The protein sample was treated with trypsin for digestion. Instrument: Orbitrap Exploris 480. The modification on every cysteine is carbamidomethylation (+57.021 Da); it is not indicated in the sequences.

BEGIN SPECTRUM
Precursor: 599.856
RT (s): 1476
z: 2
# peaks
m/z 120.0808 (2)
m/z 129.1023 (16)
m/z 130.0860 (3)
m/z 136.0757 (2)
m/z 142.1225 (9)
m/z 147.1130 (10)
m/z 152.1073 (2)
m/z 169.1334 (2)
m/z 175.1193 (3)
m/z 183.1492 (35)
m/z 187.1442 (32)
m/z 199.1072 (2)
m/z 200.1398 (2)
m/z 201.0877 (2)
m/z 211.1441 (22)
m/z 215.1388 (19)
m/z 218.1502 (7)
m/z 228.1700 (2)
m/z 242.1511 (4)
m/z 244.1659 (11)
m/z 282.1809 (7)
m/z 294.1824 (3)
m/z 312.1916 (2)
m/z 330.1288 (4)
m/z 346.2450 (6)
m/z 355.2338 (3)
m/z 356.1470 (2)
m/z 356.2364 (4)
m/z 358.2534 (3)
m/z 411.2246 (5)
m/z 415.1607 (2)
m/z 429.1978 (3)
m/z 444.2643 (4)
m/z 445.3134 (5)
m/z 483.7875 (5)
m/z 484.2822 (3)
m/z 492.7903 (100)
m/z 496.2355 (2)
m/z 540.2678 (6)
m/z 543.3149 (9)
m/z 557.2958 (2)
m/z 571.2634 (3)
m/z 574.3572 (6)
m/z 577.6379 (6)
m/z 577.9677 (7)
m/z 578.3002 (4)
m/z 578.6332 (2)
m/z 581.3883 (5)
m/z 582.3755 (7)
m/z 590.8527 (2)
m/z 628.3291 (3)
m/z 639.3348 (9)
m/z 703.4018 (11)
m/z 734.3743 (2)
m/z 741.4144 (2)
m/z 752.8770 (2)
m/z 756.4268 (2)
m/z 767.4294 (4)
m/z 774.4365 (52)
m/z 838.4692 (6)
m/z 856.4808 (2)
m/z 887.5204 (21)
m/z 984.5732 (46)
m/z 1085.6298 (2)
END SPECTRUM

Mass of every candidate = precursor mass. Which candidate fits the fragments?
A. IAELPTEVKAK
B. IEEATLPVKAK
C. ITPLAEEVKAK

Answer: C, ITPLAEEVKAK.

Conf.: 99%
Peaks accounted for:
y1: 147.1130
y2: 218.1502
y3: 346.2450
y4: 445.3134
y5: 574.3572
y6: 703.4018
y7: 774.4365
y8: 887.5204
y8^2: 444.2643
y9: 984.5732
y9^2: 492.7903
y10: 1085.6298
y10^2: 543.3149
b2: 215.1388
b3: 312.1916
y1-H2O: 129.1023
y1-NH3: 130.0860
y2-H2O: 200.1398
y7-H2O: 756.4268
y9-H2O^2: 483.7875
y9-NH3^2: 484.2822
b3-H2O: 294.1824
a2: 187.1442
p-H2O^2: 590.8527
int(PL-CO): 183.1492
int(TP): 199.1072
int(AE): 201.0877
int(PL): 211.1441
int(VK): 228.1700
int(PLA): 282.1809
int(AEE): 330.1288
int(PLAE): 411.2246
int(AEEV): 429.1978
int(PLAEE): 540.2678
int(PLAEEV): 639.3348